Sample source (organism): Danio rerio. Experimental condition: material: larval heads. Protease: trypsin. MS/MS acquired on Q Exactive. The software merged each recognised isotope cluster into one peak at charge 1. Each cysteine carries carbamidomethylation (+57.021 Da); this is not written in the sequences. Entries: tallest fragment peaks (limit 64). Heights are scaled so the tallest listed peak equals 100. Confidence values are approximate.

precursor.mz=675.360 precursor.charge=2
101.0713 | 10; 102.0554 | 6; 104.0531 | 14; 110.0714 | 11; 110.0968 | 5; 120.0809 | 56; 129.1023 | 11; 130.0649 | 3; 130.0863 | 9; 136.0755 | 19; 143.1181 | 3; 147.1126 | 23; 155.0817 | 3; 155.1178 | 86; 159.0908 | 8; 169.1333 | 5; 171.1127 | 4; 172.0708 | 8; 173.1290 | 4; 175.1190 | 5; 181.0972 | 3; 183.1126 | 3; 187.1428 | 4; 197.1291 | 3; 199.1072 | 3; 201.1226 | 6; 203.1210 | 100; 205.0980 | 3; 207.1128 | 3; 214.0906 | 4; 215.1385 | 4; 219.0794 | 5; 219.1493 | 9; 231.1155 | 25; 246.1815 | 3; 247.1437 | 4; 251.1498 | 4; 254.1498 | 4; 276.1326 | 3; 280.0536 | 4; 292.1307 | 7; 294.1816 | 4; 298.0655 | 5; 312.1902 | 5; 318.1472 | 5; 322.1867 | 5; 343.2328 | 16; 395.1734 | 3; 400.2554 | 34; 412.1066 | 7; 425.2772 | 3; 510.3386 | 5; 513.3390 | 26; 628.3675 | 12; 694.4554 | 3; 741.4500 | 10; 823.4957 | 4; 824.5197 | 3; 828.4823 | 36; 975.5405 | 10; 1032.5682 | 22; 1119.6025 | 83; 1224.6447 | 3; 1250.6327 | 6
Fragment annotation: 104.0531 M immonium | 120.0809 F immonium | 129.1023 y1-H2O | 130.0863 y1-NH3 | 143.1181 int(LG-CO) | 147.1126 y1 | 155.0817 int(GP) | 169.1333 int(PV-CO) | 171.1127 int(LG) | 173.1290 int(SL-CO) | 183.1126 int(SL-H2O) | 197.1291 int(PV) | 201.1226 int(SL) | 203.1210 a2 | 205.0980 int(GF) | 219.0794 int(MS) | 231.1155 b2 | 246.1815 y2 | 254.1498 int(GPV) | 292.1307 int(SGF) | 318.1472 b3 | 343.2328 y3 | 400.2554 y4 | 513.3390 y5 | 628.3675 y6 | 741.4500 y7 | 828.4823 y8 | 975.5405 y9 | 1032.5682 y10 | 1119.6025 y11 | 1250.6327 y12
Peptide matches: {"VMSGFSLDLGPVK": "high, 99%"}
Chemical formula: C61H100N14O18S; Calculated mass: 1348.7061 Da; Matched intensity: 68%; Backbone bonds with an ion: 12 of 12; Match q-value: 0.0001